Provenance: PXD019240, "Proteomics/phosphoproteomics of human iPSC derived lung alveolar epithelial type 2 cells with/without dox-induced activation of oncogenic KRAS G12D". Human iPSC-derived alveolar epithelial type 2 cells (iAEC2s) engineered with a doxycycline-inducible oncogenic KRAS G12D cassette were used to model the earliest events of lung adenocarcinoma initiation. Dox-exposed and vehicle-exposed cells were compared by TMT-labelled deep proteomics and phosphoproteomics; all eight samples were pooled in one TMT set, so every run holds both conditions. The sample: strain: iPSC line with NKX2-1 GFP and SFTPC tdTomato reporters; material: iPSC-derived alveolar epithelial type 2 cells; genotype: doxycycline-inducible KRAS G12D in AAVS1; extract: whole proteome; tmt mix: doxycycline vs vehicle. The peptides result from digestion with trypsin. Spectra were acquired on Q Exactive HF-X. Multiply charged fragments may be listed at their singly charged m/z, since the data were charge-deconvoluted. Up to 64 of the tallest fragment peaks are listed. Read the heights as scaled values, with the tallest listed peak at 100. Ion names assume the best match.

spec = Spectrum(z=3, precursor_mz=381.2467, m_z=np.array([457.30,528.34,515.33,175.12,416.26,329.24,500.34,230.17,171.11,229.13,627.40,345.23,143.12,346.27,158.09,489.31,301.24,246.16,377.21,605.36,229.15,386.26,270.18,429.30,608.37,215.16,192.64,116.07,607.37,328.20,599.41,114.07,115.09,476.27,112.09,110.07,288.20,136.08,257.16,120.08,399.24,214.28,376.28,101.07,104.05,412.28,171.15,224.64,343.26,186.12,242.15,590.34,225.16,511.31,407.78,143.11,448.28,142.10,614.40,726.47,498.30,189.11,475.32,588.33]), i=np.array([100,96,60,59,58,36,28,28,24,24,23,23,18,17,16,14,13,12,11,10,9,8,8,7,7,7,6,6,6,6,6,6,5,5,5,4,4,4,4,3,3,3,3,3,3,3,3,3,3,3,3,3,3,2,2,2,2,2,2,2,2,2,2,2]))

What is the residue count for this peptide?
9 residues in total.

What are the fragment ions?
457.30: b2; 528.34: b3; 515.33: y5; 175.12: y1; 416.26: y4; 329.24: b1; 500.34: a3; 230.17: cleaved tag; 171.11: internal-AV; 229.13: y2-NH3; 627.40: b4; 345.23: y3; 143.12: internal-AV-CO; 158.09: y1-NH3; 301.24: a1; 246.16: y2; 229.15: y7³⁺; 270.18: internal-AVV; 429.30: a2; 328.20: y3-NH3; 599.41: a4; 112.09: immonium R-NH3; 399.24: y4-NH3; 101.07: immonium Q; 242.15: internal-AVA; 511.31: b3-NH3; 614.40: y6; 726.47: b5; 498.30: y5-NH3

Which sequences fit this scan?
(tmt)-VQAVVAVAR (confidence 0.99)